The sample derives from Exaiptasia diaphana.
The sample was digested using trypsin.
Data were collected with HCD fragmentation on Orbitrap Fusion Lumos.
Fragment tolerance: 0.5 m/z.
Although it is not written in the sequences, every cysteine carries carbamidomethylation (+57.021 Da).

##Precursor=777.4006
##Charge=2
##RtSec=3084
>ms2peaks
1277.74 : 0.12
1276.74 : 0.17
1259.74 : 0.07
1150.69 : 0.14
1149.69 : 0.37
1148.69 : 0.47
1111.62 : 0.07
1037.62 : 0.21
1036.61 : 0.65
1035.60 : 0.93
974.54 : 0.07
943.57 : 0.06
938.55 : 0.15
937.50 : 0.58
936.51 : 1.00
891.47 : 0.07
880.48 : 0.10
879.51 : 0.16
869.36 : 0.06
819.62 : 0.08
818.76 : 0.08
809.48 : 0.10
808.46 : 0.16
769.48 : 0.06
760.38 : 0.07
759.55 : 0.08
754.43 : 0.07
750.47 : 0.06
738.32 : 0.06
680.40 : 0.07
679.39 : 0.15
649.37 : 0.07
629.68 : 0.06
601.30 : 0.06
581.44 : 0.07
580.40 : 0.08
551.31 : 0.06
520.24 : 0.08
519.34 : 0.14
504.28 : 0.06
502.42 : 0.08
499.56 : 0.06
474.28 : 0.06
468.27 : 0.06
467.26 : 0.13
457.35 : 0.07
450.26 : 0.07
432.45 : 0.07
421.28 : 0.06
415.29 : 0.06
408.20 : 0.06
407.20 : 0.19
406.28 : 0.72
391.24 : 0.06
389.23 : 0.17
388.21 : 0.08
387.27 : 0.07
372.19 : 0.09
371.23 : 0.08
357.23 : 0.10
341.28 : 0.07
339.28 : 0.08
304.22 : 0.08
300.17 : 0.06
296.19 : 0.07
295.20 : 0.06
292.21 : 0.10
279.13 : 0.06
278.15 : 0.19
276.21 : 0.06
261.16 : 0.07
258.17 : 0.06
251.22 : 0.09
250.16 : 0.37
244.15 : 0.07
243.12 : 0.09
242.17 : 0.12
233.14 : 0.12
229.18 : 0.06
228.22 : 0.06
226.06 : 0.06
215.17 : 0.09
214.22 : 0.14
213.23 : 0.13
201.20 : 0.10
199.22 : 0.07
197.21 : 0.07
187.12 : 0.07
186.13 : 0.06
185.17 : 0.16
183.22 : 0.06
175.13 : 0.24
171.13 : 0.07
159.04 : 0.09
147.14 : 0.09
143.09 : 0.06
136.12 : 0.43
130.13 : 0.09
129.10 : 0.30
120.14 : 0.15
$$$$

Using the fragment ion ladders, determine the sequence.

The precursor at m/z 777.4006 with charge 2+ has a neutral mass of 1552.787 Da.

Beginning at water plus a proton (19.018), read the y ions from the C-terminus:
y1 175.13: +156.11 = R
y2 304.22: +129.09 = E
y3 467.26: +163.04 = Y
y4 580.40: +113.14 = L/I
y5 679.39: +98.99 = V
y6 808.46: +129.07 = E
y7 879.51: +71.05 = A
y8 936.51: +57.00 = G
y9 1035.60: +99.09 = V
y10 1148.69: +113.09 = L/I
y11 1276.74: +128.05 = K/Q
Remainder from the last y ion to MH+: 277.05 = a mass that would fit N + Y

b ladder, starting at 1.007 for a proton, read from the N-terminus:
b2 278.15: +277.14 = a mass that would fit N + Y
b3 406.28: +128.13 = K/Q
b4 519.34: +113.06 = L/I
b? 974.54: +455.20 = a gap, not read here

Putting the steps together: {277.14}(K/Q)LVGAEVLYER. This is not a full sequence. Each L may be isoleucine.

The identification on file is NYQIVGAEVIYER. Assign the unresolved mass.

277.14 = NY (calculated 277.106)
The peptide's calculated mass is 1552.789 Da.

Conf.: high, 99%
Marked peaks:
y8 936.51
y9 1035.60
b3 406.28
y9+i 1036.61
y8+i 937.50
y10 1148.69
Y immonium 136.12
a2 250.16
y10+i 1149.69
y1 175.13
b2 278.15
b3+i 407.20
y11 1276.74
b3-NH3 389.23
y7 879.51
y6 808.46
y5 679.39
b4 519.34
y3 467.26
y11+i 1277.74
y7+i 880.48
y6+i 809.48
y4 580.40
b4-NH3 502.42
b3-H2O 388.21
y2 304.22
y11-NH3 1259.74
b9 974.54
b2-NH3 261.16
y5+i 680.40
y3-NH3 450.26
b5-NH3 601.30